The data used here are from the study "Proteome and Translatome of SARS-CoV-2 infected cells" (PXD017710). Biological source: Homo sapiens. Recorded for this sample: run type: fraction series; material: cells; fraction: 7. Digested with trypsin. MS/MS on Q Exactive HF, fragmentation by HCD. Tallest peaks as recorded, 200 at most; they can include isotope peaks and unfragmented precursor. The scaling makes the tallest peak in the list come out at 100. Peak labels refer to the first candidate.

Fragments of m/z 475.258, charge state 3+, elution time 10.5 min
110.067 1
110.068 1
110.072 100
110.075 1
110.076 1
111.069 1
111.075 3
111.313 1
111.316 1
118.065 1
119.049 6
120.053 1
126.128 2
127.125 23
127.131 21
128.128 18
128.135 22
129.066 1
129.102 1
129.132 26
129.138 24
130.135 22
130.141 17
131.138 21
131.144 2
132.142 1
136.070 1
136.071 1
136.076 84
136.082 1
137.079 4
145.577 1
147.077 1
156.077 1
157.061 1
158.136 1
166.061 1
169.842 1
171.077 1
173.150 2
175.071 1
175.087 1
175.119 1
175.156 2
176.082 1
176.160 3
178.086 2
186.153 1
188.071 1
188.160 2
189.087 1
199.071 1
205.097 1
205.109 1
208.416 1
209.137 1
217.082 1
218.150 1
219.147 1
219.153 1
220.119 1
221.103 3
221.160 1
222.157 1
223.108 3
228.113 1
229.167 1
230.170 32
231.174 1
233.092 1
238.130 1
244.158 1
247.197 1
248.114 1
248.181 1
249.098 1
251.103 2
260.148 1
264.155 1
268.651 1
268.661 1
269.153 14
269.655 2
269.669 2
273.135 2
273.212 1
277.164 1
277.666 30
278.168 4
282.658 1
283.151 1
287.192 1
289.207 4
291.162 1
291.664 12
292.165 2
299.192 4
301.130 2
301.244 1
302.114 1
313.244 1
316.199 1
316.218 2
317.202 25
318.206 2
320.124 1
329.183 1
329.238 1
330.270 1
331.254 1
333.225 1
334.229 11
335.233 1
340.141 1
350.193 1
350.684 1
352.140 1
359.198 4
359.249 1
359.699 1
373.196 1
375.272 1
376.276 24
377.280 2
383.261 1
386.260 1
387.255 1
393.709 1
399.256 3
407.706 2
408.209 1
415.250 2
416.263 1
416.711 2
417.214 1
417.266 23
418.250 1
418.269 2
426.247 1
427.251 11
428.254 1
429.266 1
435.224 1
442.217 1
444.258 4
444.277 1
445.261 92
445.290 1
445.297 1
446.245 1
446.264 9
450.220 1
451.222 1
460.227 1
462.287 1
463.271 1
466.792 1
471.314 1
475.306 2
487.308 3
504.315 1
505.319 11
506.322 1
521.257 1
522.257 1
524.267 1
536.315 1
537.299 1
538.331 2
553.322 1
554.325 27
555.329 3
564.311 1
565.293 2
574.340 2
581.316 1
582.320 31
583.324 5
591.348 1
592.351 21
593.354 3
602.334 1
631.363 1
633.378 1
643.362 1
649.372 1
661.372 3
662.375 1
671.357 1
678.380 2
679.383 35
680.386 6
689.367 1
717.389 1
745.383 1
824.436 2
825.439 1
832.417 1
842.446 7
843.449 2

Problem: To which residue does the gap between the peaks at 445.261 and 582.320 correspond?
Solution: Delta = 137.059; match: histidine (H) (residue mass 137.059).

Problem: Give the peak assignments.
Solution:
- y1 +K(tmt), 376.276
- y2 +E, 505.319
- y3 +S, 592.351
- y4 +S, 679.383
- y5 +Y, 842.446
- b1 +(tmt)-S, 317.202
- b2 +Q, 445.261
- b3 +H, 582.320
- b3²⁺, 291.664
- b4 +Y, 745.383
- b4²⁺, 373.196
- b5 +S, 832.417
- b5²⁺, 416.711
- b6²⁺ +S, 460.227
- y1-NH3, 359.249
- y2-H2O, 487.308
- y2-H2O²⁺, 244.158
- y3-H2O, 574.340
- y4-H2O, 661.372
- y5-H2O, 824.436
- b2-H2O, 427.251
- b3-H2O, 564.311
- b3-NH3, 565.293
- b3-H2O²⁺, 282.658
- b3-NH3²⁺, 283.151
- b5-H2O²⁺, 407.706
- b6-H2O²⁺, 451.222
- a1, 289.207
- a2, 417.266
- a3, 554.325
- a4, 717.389
- internal-SS-CO, 147.077
- internal-SS-H2O, 157.061
- internal-SS, 175.071
- internal-SE-CO, 189.087
- internal-SE-H2O, 199.071
- internal-SE, 217.082
- internal-YS-CO, 223.108
- internal-YS-H2O, 233.092
- internal-YS, 251.103
- internal-HY-CO, 273.135
- internal-HY, 301.130
- H immonium, 110.072
- Y immonium, 136.076
- cleaved tag, 230.170
- reporter, 126.128
- reporter, 127.125
- reporter, 127.131
- reporter, 128.128
- reporter, 128.135
- reporter, 129.132
- reporter, 129.138
- reporter, 130.135
- reporter, 130.141
- reporter, 131.138
- reporter, 131.144
- reporter iso1, 132.142
- Y immonium iso1, 137.079
- cleaved tag iso1, 231.174
- b3²⁺ iso1, 292.165
- b1 iso1, 318.206
- y1 iso1, 377.280
- b5-H2O²⁺ iso1, 408.209
- b5²⁺ iso1, 417.214
- a2 iso1, 418.269
- b2-H2O iso1, 428.254
- y2 iso1, 506.322
- a3 iso1, 555.329
- b3 iso1, 583.324
- y3 iso1, 593.354
- y4-H2O iso1, 662.375
- y4 iso1, 680.386
- y5-H2O iso1, 825.439
- y5 iso1, 843.449

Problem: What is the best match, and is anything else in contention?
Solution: (tmt)-SQHYSSEK(tmt)
Conf.: high

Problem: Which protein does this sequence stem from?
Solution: Monocarboxylate transporter 1 (SLC16A1, P53985), residues 290 to 297.

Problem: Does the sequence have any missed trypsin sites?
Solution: Missed cleavages: none.

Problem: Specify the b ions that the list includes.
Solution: b1, b2, b3, b4, b5 and b6.

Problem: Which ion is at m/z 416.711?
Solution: The signal at m/z 416.711 corresponds to b5²⁺, namely the first 5 residues (SQHYS), charge 2+.